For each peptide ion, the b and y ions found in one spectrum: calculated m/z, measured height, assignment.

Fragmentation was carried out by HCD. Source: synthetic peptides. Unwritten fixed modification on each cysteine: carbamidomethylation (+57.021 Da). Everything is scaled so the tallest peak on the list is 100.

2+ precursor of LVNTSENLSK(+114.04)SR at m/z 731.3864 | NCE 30
175.119 8 y1
213.160 44 b2
262.151 23 y2
327.203 27 b3
428.250 9 b4
504.289 17 y3
517.765 8 y8^2
568.289 12 y9^2
591.321 71 y4
625.310 40 y10^2
644.325 3 b6
674.844 15 y11^2
704.405 24 y5
758.368 4 b7
818.448 61 y6
871.452 3 b8
947.490 55 y7
1034.522 100 y8
1135.570 58 y9
1249.613 80 y10
1348.682 4 y11

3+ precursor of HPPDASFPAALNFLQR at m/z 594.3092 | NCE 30
175.119 13 y1
235.119 8 b2
303.178 15 y2
339.190 1 y5^2
376.672 7 b7^2
395.732 2 y6^2
416.262 30 y3
425.198 27 b8^2
460.717 12 b9^2
496.235 12 b10^2
515.296 50 y9^2
518.236 5 b5
563.330 34 y4
588.830 2 y10^2
605.268 25 b6
677.373 85 y5
683.333 6 b13^2
752.336 100 b7
790.457 45 y6
861.494 50 y7
920.426 25 b9
932.531 30 y8
991.463 42 b10
1029.584 27 y9
1104.547 6 b11

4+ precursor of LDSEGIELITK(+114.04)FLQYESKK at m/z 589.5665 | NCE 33
147.113 7 y1
229.118 25 b2
275.208 5 y2
316.150 4 b3
327.676 3 y5^2
362.240 16 y3
391.706 2 y6^2
445.193 2 b4
448.248 1 y7^2
462.586 1 y10^3
491.282 18 y4
500.280 6 y11^3
502.214 19 b5
521.782 5 y8^2
615.298 10 b6
642.851 26 y9^2
654.346 36 y5
693.375 100 y10^2
709.716 2 y17^3
744.341 23 b7
748.058 2 y18^3
749.917 63 y11^2
782.404 26 y6
806.459 40 y12^2
857.425 8 b8
870.980 42 y13^2
895.488 23 y7
927.522 6 y14^2
956.033 38 y15^2
1020.554 6 y16^2
1042.557 34 y8
1284.695 7 y9
1385.742 14 y10
1498.826 3 y11

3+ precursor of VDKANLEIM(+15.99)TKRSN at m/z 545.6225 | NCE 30
215.103 16 b2
376.194 11 y3
376.690 13 y6^2
385.706 11 b7^2
433.232 31 y7^2
504.289 11 y4
528.278 11 b5
554.295 15 y9^2
605.337 24 y5
611.316 35 y10^2
641.362 11 b6
646.835 100 y11^2
710.882 56 y12^2
752.372 21 y6
768.396 71 y13^2
770.404 19 b7

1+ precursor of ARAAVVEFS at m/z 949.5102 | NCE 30
228.146 22 b2
253.118 9 y2
299.183 10 b3
370.220 8 b4
469.288 18 b5
568.357 18 b6
697.399 100 b7
844.468 62 b8

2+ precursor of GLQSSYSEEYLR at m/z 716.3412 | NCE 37
171.113 40 b2
175.119 52 y1
288.203 15 y2
299.171 16 b3
386.203 3 b4
451.266 35 y3
580.309 38 y4
709.352 27 y5
796.384 82 y6
959.447 55 y7
1046.479 60 y8
1133.511 100 y9
1261.570 12 y10

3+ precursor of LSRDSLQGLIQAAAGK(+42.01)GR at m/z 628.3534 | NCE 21
175.119 1 y1
232.140 16 y2
265.656 3 y5^2
301.174 4 y6^2
336.693 5 y7^2
400.722 33 y8^2
402.246 9 y3
429.227 9 b8^2
457.264 20 y9^2
459.267 87 y4
485.769 67 b9^2
530.305 75 y5
542.311 56 b10^2
601.342 99 y6
606.346 64 y12^2
641.859 98 b12^2
672.379 87 y7
677.378 51 b13^2
712.896 43 b14^2
741.407 5 b15^2
800.437 100 y8
826.460 9 b16^2
854.971 1 b17^2
857.448 13 b8
913.521 19 y9
970.532 59 b9
1083.627 38 y11
1211.674 5 b11
1282.711 1 b12